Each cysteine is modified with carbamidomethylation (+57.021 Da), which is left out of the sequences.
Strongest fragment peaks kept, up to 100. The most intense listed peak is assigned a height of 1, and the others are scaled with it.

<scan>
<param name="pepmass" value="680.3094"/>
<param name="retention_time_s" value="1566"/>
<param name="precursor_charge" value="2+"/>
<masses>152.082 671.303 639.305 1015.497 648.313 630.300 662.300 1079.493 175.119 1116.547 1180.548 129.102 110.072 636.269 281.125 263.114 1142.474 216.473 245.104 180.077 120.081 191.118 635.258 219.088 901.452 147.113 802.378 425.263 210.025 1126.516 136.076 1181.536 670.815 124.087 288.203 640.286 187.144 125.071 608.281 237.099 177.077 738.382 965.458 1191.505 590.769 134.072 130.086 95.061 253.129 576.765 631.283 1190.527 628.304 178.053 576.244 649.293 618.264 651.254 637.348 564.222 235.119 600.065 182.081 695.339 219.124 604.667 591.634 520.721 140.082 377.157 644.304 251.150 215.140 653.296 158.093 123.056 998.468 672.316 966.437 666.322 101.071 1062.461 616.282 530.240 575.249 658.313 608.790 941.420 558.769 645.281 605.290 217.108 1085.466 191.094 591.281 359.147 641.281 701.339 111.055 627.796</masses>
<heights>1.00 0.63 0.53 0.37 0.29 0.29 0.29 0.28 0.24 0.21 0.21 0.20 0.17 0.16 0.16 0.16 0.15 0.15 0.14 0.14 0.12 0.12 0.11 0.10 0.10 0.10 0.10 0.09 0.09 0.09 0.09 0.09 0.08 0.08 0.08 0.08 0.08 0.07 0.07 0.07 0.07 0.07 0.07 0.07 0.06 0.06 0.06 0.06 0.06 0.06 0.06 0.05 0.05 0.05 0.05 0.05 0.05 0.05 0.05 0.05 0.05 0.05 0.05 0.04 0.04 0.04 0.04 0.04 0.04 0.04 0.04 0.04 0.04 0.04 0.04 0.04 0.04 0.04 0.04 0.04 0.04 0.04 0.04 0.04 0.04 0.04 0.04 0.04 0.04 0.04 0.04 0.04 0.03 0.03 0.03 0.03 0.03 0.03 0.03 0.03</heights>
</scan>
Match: [Acetyl]-HTNYTM[Oxidation]EHIR [low]; or [Acetyl]-HTNYTM[Oxidation]EHLR [low]
The sequence fits with Ile and with Leu.
Measured neutral mass: 1358.604 Da
Peak labels, assuming the first: 175.119 is y1+ +R | 288.203 is y2+ +I | 425.263 is y3+ +H | 701.339 is y5+ +M[Oxidation]E | 802.378 is y6+ +T | 965.458 is y7+ +Y | 1079.493 is y8+ +N | 1180.548 is y9+ +T | 590.769 is y9++ | 180.077 is b1+ +[Acetyl]-H | 281.125 is b2+ +T | 158.093 is y1-NH3+ | 901.452 is y7-CH4SO+ | 1015.497 is y8-CH4SO+ | 1062.461 is y8-NH3+ | 1116.547 is y9-CH4SO+ | 263.114 is b2-H2O+ | 377.157 is b3-H2O+ | 152.082 is a1+ | 253.129 is a2+ | 648.313 is parent-CH4SO++ | 671.303 is parent-H2O++ | 110.072 is immonium H | 136.076 is immonium Y

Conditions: Origin (species): Mus musculus. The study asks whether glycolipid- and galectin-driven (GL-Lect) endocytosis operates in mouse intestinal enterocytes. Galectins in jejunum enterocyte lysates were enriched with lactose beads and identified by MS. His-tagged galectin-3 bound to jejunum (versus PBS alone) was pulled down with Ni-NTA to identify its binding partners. Experimental condition: strain: C57BL/6; material: jejunum enterocytes. The peptides come from proteins digested with trypsin. Precursors were fragmented using HCD.